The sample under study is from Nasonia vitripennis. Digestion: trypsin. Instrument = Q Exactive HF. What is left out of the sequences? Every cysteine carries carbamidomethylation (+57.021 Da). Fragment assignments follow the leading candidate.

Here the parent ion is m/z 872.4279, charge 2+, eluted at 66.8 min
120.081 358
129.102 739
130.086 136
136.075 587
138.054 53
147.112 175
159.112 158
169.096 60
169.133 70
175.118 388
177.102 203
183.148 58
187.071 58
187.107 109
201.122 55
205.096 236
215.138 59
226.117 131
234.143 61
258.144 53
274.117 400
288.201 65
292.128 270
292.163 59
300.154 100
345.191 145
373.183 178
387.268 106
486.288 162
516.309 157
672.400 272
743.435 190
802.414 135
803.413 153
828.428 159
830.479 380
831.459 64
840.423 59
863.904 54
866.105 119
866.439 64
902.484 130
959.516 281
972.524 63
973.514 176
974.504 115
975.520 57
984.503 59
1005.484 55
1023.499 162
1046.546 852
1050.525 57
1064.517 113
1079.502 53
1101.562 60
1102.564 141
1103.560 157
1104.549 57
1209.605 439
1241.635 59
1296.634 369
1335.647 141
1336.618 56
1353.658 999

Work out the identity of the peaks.
imm. F (120.081), imm. Y (136.075), int SV-CO (159.112), int SV-H2O (169.096), y(1) (175.118), a(2) (177.102), int SV (187.107), b(2) (205.096), b(3)-H2O (274.117), y(2) (288.201), b(3) (292.128), b(4)-H2O (373.183), y(3) (387.268), y(4) (516.309), y(6) (672.400), y(7) (743.435), precursor-NH3(2+) (863.904), y(9) (959.516), y(10) (1046.546), y(11) (1209.605), y(12) (1296.634), y(13)-H2O (1335.647), y(13)-NH3 (1336.618), y(13) (1353.658)

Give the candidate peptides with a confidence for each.
GFSVGSYSESAGVEVIR (prob. 0.99)

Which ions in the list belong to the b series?
b2 and b3.

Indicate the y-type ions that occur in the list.
y1, y2, y3, y4, y6, y7, y9, y10, y11, y12 and y13.

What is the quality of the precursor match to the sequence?
Calculated m/z: 872.4310; error: -3.6 ppm.